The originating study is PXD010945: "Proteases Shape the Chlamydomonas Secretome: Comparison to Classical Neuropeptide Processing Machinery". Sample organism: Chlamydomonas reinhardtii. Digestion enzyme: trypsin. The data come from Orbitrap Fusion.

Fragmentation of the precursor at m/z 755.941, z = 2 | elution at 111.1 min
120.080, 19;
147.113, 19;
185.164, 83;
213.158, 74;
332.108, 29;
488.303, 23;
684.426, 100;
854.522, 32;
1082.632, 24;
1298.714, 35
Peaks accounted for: 147.113 = y1 | 185.164 = a2 | 213.158 = b2 | 332.108 = internal SED | 488.303 = y4 | 684.426 = y6 | 854.522 = y8 | 1082.632 = y10 | 1298.714 = y12
Top candidate: LVSEDLVAPVELVK (90%)
Elemental formula: C69H119N15O22
Bond coverage: 6 of 13
Protein: Uncharacterized protein (CHLRE_07g332300v5, A0A2K3DJX6)
Location: 898-911
Residues whose order the peaks leave open: L1-V2, S3-E4, D5-L6, V7-A8, P9-V10, E11-V13